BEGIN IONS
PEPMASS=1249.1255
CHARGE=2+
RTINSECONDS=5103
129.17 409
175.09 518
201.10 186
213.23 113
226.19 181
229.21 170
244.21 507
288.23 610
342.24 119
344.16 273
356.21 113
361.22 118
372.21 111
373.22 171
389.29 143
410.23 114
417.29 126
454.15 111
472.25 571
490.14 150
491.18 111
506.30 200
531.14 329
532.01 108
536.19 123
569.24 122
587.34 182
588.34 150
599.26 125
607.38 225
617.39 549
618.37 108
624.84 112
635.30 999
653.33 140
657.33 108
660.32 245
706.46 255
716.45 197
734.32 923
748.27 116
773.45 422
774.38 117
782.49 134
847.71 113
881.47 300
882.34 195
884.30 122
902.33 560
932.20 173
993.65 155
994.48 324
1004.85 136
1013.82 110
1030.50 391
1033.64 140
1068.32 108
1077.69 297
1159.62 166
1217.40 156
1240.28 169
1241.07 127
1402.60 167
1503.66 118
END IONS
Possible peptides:
* VEDKYVFLTNEEKEIENEIR: high, 99%
PTMs: none; Formula: C110H173N27O39; Calculated monoisotopic mass: 2496.2384 Da; Precursor error: -0.8 ppm; Order not fixed by the main ion series: V1-E2, N10-E11
Marked peaks: y1 175.09, a2 201.10, b2 229.21, y2 288.23, b3 344.16, y3 417.29, b4-H2O 454.15, b4 472.25, y4 531.14, y4 13C 532.01, a5 607.38, b5-H2O 617.39, b5 635.30, y5 660.32, a6 706.46, b6-H2O 716.45, b6 734.32, y6 773.45, y6 13C 774.38, b7 881.47, b7 13C 882.34, y7 902.33, y15(2+) 932.20, b8 994.48, y8 1030.50, y17(2+) or b9-H2O 1077.69, y9 1159.62, p-H2O(2+) 1240.28, y11 1402.60, y12 1503.66

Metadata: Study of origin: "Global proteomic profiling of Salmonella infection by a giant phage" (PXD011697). Sample conditions: organism: Salmonella enterica serovar Typhimurium; material: cells; medium: M9CA medium with glucose. Enzyme used for proteolysis: trypsin. Which instrument? Orbitrap Fusion Lumos. The fragment scans are low resolution (about ±0.5 m/z).